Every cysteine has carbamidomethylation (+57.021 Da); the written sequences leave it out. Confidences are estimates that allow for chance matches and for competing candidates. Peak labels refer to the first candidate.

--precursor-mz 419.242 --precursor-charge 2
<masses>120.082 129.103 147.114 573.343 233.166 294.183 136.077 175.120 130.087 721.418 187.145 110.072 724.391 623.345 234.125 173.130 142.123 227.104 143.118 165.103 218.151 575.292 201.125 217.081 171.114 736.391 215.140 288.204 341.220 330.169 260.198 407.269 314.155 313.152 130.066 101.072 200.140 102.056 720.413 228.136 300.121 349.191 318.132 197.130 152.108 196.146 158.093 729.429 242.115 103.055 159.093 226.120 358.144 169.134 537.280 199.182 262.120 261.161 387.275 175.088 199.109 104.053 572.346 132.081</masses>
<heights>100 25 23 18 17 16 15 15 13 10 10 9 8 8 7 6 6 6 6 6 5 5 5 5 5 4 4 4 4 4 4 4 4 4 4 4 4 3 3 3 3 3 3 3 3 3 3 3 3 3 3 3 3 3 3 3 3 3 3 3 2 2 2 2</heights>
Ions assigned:
147.114,y1
294.183,y2
407.269,y3
623.345,y5
724.391,y6
215.140,b2
129.103,y1-H2O
130.087,y1-NH3
197.130,b2-H2O
187.145,a2
217.081,internal SE
233.166,internal IF-CO
261.161,internal IF
300.121,internal TSE-H2O
318.132,internal TSE
330.169,internal SEI
102.056,imm(E)
120.082,imm(F)
ID: LTSEIFK, 0.98
Modifications: none
Formula: C39H64N8O12
Monoisotopic mass: 836.4644 Da
Share of listed intensity explained: 53%
Bonds covered: 5 of 6
Precursor neutral mass: 836.469 Da

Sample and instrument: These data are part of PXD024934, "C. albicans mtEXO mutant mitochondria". The sample analysed here came from Candida albicans. The proteins underwent trypsin digestion. Spectra from LTQ Orbitrap Elite, fragmentation method HCD.